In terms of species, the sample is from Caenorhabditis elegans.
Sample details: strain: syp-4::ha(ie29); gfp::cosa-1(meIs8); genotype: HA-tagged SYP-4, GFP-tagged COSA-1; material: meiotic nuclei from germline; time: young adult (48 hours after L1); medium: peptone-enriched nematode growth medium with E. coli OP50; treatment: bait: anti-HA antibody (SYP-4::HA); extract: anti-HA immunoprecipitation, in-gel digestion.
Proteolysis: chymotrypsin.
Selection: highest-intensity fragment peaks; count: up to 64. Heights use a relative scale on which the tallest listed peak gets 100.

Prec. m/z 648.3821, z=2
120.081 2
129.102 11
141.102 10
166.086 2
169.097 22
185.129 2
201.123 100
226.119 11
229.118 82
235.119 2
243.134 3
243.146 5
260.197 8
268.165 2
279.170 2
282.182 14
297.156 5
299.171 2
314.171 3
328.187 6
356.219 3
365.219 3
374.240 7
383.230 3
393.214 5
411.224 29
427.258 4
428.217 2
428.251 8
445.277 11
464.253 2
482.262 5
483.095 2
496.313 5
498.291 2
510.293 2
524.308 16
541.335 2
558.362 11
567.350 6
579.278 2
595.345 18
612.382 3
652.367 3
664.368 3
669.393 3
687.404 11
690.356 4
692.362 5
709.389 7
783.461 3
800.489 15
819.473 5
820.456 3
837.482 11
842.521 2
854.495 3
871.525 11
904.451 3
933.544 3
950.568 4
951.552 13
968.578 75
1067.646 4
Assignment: DIVPALELANKL
How sure: 99%
Molecular formula: C59H102N14O18 | Cleavages seen: 9 of 11 | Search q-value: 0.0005 | Measured neutral mass: 1294.750 Da | Termini: one end was not made by the enzyme | Order not shown by the fragments: D1-I2, K11-L12
Assignments: a2 = 201.123, b2 = 229.118, y9 = 968.578, internal-PALE = 411.224, internal-PA = 169.097, internal-PALELA = 595.345, internal-PALEL = 524.308, y7 = 800.489, internal-PAL = 282.182, y9-17 = 951.552, y8 = 871.525, y5 = 558.362, y6 = 687.404, y4 = 445.277, internal-PA-28 = 141.102, y4-17 = 428.251, y2 = 260.197, y3 = 374.240, b3 = 328.187, internal-NK = 243.146, y10 = 1067.646, y8-18^2+ = 427.258, y9-18 = 950.568, y6-18 = 669.393, y7-17 = 783.461, internal-ALE = 314.171, internal-LEL = 356.219, internal-LE = 243.134, y8-17 = 854.495, y5-17 = 541.335, internal-AL = 185.129, internal-LAN = 299.171, internal-ELAN = 428.217, internal-VPA = 268.165